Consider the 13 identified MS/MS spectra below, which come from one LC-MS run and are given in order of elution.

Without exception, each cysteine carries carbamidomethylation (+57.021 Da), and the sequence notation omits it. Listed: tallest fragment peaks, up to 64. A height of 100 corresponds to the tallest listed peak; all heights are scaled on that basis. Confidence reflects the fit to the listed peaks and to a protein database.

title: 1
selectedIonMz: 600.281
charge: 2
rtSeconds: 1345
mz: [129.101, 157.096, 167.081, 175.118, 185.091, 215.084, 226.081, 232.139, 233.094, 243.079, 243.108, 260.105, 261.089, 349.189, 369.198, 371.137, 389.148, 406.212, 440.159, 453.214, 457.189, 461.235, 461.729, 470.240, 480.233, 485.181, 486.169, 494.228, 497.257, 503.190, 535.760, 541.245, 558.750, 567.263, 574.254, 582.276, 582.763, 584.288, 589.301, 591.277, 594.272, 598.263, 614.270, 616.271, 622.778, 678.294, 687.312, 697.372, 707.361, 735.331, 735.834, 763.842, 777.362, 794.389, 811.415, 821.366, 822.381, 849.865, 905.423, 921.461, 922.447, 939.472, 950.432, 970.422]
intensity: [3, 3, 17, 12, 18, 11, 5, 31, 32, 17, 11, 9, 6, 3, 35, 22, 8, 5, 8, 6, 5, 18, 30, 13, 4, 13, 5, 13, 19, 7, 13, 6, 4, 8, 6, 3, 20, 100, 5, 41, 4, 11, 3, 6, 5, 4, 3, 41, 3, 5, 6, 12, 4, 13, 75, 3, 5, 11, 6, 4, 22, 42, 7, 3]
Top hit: EMQNLSQHGR
Match confidence: very strong, 99%
Calculated monoisotopic mass: 1198.5513 Da
Organism: Homo sapiens
Observed mass: 1198.547 Da
Interpreted peaks: 175.118 is y1, 232.139 is y2, 233.094 is a2, 243.079 is b2-H2O, 243.108 is int(QN), 260.105 is int(MQ), 261.089 is b2, 349.189 is y6 2+, 369.198 is y3, 371.137 is b3-H2O, 389.148 is b3, 406.212 is y7 2+, 461.235 is y8-H2O 2+, 461.729 is y8-NH3 2+, 470.240 is y8 2+, 480.233 is y4-NH3, 485.181 is b4-H2O, 486.169 is b4-NH3, 497.257 is y4, 503.190 is b4, 535.760 is y9 2+, 567.263 is y5-NH3, 584.288 is y5, 591.277 is precursor-H2O 2+, 598.263 is b5-H2O, 616.271 is b5, 697.372 is y6, 794.389 is y7-NH3, 811.415 is y7, 921.461 is y8-H2O, 922.447 is y8-NH3, 939.472 is y8

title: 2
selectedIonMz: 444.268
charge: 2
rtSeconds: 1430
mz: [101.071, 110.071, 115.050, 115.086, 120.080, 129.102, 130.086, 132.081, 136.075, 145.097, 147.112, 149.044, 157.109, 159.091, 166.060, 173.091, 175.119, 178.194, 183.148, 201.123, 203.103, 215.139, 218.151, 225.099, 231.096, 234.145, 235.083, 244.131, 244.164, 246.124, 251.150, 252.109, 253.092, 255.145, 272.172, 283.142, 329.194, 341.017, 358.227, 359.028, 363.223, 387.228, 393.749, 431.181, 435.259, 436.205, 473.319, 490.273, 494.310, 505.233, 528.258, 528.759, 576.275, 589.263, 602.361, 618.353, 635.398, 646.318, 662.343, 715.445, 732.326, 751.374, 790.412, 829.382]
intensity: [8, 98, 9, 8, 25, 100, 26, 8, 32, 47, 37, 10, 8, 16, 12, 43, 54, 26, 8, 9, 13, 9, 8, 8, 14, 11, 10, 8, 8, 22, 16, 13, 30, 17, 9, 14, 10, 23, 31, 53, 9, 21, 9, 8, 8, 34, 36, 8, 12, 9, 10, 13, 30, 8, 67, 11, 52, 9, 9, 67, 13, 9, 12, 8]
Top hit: TALEAVKR
Match confidence: very strong, 99%
Calculated monoisotopic mass: 886.5236 Da
Organism: Homo sapiens
Observed mass: 886.521 Da
Interpreted peaks: 145.097 is a2, 157.109 is y1-H2O, 173.091 is b2, 175.119 is y1, 358.227 is y6 2+, 393.749 is y7 2+, 435.259 is precursor-H2O 2+, 473.319 is y4, 602.361 is y5, 715.445 is y6

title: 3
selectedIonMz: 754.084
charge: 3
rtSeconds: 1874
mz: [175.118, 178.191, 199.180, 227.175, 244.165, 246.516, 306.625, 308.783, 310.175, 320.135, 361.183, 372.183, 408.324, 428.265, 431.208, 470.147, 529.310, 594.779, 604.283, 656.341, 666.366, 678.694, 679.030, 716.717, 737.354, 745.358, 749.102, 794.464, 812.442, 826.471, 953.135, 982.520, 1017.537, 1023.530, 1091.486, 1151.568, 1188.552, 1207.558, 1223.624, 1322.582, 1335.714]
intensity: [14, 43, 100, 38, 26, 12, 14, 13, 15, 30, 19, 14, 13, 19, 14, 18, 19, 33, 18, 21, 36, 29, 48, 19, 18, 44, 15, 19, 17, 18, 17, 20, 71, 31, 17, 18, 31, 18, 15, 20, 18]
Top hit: IIAGDKEVVIAQNDKHTGPVR
Match confidence: strong, 90%
Calculated monoisotopic mass: 2259.2335 Da
Organism: Homo sapiens
Observed mass: 2259.230 Da
Interpreted peaks: 175.118 is y1, 199.180 is a2, 227.175 is b2, 428.265 is y4, 529.310 is y5, 666.366 is y6, 678.694 is y19 3+, 679.030 is y19 3+ 13C, 794.464 is y7, 826.471 is b8, 1017.537 is y19 2+, 1023.530 is y9, 1335.714 is y12

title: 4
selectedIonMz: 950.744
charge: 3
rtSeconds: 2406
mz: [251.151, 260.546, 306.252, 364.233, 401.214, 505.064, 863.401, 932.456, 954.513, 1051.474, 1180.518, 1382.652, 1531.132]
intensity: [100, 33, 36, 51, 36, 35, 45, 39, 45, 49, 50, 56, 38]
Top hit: LHLAGPCCPSEMDTTETSGPGNHPER
Match confidence: strong, 90%
Calculated monoisotopic mass: 2849.2167 Da
Organism: Homo sapiens
Observed mass: 2849.210 Da
Interpreted peaks: 251.151 is b2, 364.233 is b3, 401.214 is y3, 863.401 is y8, 1051.474 is y10, 1180.518 is y11, 1382.652 is y13

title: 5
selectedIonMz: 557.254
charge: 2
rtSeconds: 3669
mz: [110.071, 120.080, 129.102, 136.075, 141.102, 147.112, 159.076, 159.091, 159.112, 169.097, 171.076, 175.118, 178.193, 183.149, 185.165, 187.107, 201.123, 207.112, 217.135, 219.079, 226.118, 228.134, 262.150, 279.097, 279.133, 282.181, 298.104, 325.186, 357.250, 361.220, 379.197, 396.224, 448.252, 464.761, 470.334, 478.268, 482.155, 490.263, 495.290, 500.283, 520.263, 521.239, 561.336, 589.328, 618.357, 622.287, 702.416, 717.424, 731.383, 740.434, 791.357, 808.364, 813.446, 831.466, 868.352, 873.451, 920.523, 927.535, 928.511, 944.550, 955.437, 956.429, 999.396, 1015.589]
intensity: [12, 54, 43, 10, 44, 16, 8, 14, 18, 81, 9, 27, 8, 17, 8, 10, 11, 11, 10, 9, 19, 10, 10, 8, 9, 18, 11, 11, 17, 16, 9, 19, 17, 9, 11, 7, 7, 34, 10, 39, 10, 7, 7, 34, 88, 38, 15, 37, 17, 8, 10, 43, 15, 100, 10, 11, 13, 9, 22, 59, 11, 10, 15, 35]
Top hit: ASFWTNMEK
Match confidence: strong, 90%
Calculated monoisotopic mass: 1112.4961 Da
Organism: Homo sapiens
Observed mass: 1112.493 Da
Interpreted peaks: 120.080 is imm. F, 129.102 is y1-H2O, 147.112 is y1, 159.076 is b2, 159.091 is imm. W, 521.239 is y4, 622.287 is y5, 808.364 is y6, 955.437 is y7
Probably co-isolated: LANPVTTIQR/2 at m/z 556.82, with 175.118 is y1, 396.224 is b4, 495.290 is b5, 618.357 is y5, 717.424 is y6

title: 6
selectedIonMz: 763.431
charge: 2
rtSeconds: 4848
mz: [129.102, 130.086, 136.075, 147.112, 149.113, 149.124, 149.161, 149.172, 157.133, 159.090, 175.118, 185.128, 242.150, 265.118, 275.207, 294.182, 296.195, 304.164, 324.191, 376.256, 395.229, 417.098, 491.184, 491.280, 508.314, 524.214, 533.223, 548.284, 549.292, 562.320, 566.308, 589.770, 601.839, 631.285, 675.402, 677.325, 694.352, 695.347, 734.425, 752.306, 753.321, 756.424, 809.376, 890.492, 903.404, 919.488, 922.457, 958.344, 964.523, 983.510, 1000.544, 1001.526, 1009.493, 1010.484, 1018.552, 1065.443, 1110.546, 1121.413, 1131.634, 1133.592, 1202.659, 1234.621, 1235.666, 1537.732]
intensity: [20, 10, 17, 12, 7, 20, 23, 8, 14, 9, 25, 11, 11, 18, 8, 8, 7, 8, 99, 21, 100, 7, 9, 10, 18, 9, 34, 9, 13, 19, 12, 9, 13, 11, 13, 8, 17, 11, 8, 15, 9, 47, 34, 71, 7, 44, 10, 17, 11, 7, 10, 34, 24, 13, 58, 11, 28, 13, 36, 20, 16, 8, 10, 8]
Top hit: (-17.03)-QVLALQSQLADTKK
Match confidence: very strong, 99%
Calculated monoisotopic mass: 1524.8512 Da
Organism: Homo sapiens
Observed mass: 1524.847 Da
Interpreted peaks: 129.102 is y1-H2O, 130.086 is y1-NH3, 147.112 is y1, 157.133 is int(LA-CO), 185.128 is int(LA), 242.150 is int(LQ), 275.207 is y2, 296.195 is a3, 324.191 is b3, 376.256 is y3, 395.229 is b4, 491.280 is y4, 508.314 is b5, 562.320 is y5, 601.839 is y11 2+, 675.402 is y6, 890.492 is y8, 1000.544 is y9-H2O, 1001.526 is y9-NH3, 1018.552 is y9, 1131.634 is y10, 1133.592 is b11-NH3, 1202.659 is y11, 1234.621 is b12-NH3

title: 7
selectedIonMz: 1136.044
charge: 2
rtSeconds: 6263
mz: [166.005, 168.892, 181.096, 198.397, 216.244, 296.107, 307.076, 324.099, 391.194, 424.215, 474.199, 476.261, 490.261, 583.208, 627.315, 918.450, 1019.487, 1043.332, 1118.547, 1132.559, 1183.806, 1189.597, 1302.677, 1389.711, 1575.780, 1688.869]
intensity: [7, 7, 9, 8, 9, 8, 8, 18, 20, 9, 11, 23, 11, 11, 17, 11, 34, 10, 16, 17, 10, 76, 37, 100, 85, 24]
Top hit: YCTSALWSLGLTQYHVSER
Match confidence: very strong, 99%
Calculated monoisotopic mass: 2270.0790 Da
Organism: Homo sapiens
Observed mass: 2270.073 Da
Interpreted peaks: 296.107 is a2, 324.099 is b2, 391.194 is y3, 490.261 is y4, 583.208 is b5, 627.315 is y5, 918.450 is y7, 1019.487 is y8, 1132.559 is y9, 1189.597 is y10, 1302.677 is y11, 1389.711 is y12, 1575.780 is y13, 1688.869 is y14

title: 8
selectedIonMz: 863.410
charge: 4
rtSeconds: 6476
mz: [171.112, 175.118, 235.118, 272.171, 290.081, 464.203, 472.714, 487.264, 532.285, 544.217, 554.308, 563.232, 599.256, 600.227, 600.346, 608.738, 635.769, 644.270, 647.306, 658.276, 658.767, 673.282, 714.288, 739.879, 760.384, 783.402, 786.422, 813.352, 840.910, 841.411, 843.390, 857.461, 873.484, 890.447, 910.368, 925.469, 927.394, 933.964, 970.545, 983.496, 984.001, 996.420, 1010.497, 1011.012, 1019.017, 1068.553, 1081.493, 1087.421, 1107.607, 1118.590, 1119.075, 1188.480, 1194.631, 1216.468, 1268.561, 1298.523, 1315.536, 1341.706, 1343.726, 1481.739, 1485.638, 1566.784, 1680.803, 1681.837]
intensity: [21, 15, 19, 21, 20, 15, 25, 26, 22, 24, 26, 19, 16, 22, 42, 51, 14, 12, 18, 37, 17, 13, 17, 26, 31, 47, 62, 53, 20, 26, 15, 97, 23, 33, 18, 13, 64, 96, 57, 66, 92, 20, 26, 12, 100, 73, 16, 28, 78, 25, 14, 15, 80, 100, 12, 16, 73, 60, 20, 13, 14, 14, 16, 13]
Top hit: ANEFHDVNCEVVAVSVDSHFSHLAWINTPR
Match confidence: very strong, 99%
Calculated monoisotopic mass: 3449.6211 Da
Organism: Homo sapiens
Observed mass: 3449.611 Da
Interpreted peaks: 171.112 is int(VA), 175.118 is y1, 272.171 is y2, 290.081 is int(CE), 464.203 is b8 2+, 487.264 is y4, 544.217 is b9 2+, 554.308 is y9 2+, 599.256 is b5, 600.227 is b10-NH3 2+, 600.346 is y5, 608.738 is b10 2+, 658.276 is b11 2+, 714.288 is b6, 739.879 is y12 2+, 783.402 is y13 2+, 786.422 is y6, 813.352 is b7, 840.910 is y14 2+, 841.411 is y14 2+ 13C, 857.461 is y7, 890.447 is y15 2+, 910.368 is b8-NH3, 927.394 is b8, 933.964 is y16 2+, 970.545 is y8, 983.496 is y17 2+, 984.001 is y17 2+ 13C, 1010.497 is y18-NH3 2+, 1019.017 is y18 2+, 1068.553 is y19 2+, 1087.421 is b9, 1107.607 is y9, 1188.480 is a10, 1194.631 is y10, 1216.468 is b10, 1298.523 is b11-NH3, 1315.536 is b11, 1341.706 is y11, 1485.638 is b13, 1680.803 is y14

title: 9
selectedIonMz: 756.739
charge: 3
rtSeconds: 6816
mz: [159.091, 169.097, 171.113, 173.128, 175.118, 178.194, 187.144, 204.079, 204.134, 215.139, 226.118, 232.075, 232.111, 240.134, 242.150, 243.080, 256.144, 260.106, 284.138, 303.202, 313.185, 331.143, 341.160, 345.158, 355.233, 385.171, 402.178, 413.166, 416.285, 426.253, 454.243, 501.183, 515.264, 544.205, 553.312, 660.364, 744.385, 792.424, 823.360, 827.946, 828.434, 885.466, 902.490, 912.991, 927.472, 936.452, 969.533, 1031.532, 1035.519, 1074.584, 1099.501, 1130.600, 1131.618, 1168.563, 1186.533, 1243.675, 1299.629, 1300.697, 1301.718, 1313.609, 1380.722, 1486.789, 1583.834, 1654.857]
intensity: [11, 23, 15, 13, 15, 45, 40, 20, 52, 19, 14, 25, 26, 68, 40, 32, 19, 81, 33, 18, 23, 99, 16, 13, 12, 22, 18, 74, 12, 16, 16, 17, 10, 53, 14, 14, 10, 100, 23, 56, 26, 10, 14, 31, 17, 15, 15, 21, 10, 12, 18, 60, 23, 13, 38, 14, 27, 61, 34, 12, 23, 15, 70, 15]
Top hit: VCAIGIAPWGIVENKEDLVGK
Match confidence: very strong, 99%
Calculated monoisotopic mass: 2267.1984 Da
Organism: Homo sapiens
Observed mass: 2267.195 Da
Interpreted peaks: 159.091 is imm. W, 169.097 is int(AP), 171.113 is int(IG), 204.079 is int(CA-CO), 204.134 is y2, 232.075 is int(CA), 232.111 is a2, 242.150 is int(AIG), 256.144 is int(PW-CO), 260.106 is b2, 284.138 is int(PW), 303.202 is y3, 331.143 is b3, 341.160 is int(PWG), 345.158 is int(CAI), 355.233 is int(AIGI), 402.178 is int(CAIG), 416.285 is y4, 454.243 is int(PWGI), 553.312 is int(PWGIV), 660.364 is y6, 792.424 is y14 2+, 827.946 is y15 2+, 885.466 is y8-NH3, 902.490 is y8, 912.991 is y17 2+, 969.533 is y18 2+, 1031.532 is y9, 1130.600 is y10, 1243.675 is y11, 1300.697 is y12, 1486.789 is y13, 1583.834 is y14, 1654.857 is y15

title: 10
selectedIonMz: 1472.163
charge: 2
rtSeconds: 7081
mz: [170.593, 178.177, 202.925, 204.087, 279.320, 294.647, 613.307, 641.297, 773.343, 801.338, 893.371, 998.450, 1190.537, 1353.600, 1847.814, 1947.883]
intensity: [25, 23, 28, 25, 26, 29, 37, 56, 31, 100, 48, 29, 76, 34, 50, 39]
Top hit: FLQDHCPVVTETYYPTVWCWEGR
Match confidence: strong, 90%
Calculated monoisotopic mass: 2942.3156 Da
Organism: Homo sapiens
Observed mass: 2942.311 Da
Interpreted peaks: 613.307 is a5, 641.297 is b5, 773.343 is a6, 801.338 is b6, 893.371 is y6, 1190.537 is y9, 1353.600 is y10, 1847.814 is y14

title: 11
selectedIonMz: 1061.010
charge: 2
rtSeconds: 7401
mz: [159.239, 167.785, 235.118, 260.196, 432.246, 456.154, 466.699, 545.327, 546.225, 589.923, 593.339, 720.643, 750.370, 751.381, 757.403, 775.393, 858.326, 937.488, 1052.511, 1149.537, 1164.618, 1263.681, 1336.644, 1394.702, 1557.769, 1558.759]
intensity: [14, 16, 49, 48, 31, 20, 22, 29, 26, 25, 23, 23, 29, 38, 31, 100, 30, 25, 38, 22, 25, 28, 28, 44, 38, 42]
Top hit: EAEPHYMVLEYVDLGDLK
Match confidence: strong, 90%
Calculated monoisotopic mass: 2120.0136 Da
Organism: Homo sapiens
Observed mass: 2120.005 Da
Interpreted peaks: 260.196 is y2, 432.246 is y4, 545.327 is y5, 546.225 is b5-H2O, 1052.511 is precursor-NH3 2+, 1164.618 is y10, 1263.681 is y11, 1394.702 is y12, 1557.769 is y13, 1558.759 is y13 13C

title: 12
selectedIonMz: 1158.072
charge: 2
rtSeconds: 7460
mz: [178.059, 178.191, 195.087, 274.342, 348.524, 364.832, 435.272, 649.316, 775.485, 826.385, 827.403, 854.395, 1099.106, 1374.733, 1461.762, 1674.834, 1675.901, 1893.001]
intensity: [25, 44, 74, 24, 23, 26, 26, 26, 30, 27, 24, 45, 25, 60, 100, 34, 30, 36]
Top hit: GHLDSMNVSLNQEDLNLLFR
Match confidence: strong, 90%
Calculated monoisotopic mass: 2314.1376 Da
Organism: Homo sapiens
Observed mass: 2314.129 Da
Interpreted peaks: 195.087 is b2, 435.272 is y3, 775.485 is y6, 826.385 is a8, 854.395 is b8, 1374.733 is y11, 1461.762 is y12

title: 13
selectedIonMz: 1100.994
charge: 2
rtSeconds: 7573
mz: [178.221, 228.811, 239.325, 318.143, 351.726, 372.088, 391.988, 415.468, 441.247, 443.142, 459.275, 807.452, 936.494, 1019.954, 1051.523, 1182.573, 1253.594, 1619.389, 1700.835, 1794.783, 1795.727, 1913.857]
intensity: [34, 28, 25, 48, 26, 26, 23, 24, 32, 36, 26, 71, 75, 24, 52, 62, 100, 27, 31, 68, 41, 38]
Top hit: FTSAPDDDVAMDEPFLQFR
Match confidence: strong, 90%
Calculated monoisotopic mass: 2199.9783 Da
Observed mass: 2199.973 Da
Interpreted peaks: 318.143 is b3-H2O, 443.142 is int(PDDD), 807.452 is y6, 936.494 is y7, 1051.523 is y8, 1182.573 is y9, 1253.594 is y10, 1794.783 is y15

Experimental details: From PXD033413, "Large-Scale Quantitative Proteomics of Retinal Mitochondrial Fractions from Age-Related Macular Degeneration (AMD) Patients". The sample derives from Homo sapiens. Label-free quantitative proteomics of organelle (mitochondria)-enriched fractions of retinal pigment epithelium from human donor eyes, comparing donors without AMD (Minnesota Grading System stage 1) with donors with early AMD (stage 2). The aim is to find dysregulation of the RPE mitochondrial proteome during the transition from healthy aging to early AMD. The sample: material: retinal pigment epithelium, organelle-enriched fraction; clinical group: early AMD (Minnesota Grading System stage 2). Digestion enzyme: trypsin. Measured on Orbitrap Fusion Lumos.